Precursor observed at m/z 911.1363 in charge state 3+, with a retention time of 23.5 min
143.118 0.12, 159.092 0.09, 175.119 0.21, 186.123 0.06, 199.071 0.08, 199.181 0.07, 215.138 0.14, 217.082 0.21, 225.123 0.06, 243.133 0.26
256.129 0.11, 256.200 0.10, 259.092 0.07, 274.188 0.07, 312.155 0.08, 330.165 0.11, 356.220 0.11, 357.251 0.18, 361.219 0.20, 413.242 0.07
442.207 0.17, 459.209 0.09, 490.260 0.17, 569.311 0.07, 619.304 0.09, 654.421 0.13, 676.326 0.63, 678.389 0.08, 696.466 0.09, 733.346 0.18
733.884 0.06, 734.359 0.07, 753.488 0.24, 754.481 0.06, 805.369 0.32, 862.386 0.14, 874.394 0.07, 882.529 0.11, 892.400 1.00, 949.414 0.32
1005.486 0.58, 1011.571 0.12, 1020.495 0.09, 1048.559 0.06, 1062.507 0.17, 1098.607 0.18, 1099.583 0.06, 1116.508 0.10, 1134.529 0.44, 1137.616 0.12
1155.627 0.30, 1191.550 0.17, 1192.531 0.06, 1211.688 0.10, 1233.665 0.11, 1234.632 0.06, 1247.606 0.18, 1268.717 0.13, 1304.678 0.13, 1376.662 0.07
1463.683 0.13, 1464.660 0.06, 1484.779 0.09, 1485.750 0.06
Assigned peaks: 175.119 y1, 274.188 y2, 361.219 y3, 490.260 y4, 619.304 y5, 676.326 y6, 805.369 y7, 892.400 y8, 1005.486 y9, 1134.529 y10, 1247.606 y11, 1376.662 y12, 1463.683 y13, 654.421 b5, 753.488 b6, 882.529 b7, 1011.571 b8, 1098.607 b9, 1155.627 b10, 1268.717 b11, 1484.779 b13, 874.394 y8-H2O, 1116.508 y10-H2O, 1137.616 b10-H2O, 569.311 b10-H2O++, 733.884 b13-H2O++, 199.071 int. ES-H2O, 215.138 int. IE-CO, 217.082 int. ES, 225.123 int. IE-H2O, 243.133 int. IE, 259.092 int. EE, 312.155 int. ISE-H2O, 330.165 int. ISE, 356.220 int. LIE, 459.209 int. SELE
Best hit: K(+57.02)LIELVEESGISELEISEGEESVR (0.55); alternatively KLIE(+57.02)LVEESGISELEISEGEESVR (0.15)
The fragments leave the site open.

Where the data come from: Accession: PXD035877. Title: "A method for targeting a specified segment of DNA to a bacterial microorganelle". Sample source (organism): Escherichia coli. Conditions of this sample: strain: JW0336 (Keio collection, lacI deletion); material: affinity-purified Pdu microcompartments; treatment: L-arabinose induction; dose: 0.4% L-arabinose; time: 1 h induction; medium: M9 minimal medium with 0.2% glucose; extract: SDS-PAGE gel band tryptic digest; method: nanoLC C18, solariX XR FT-ICR, HCD MS/MS. Proteolytic enzyme: trypsin. Note that fragmentation was by HCD.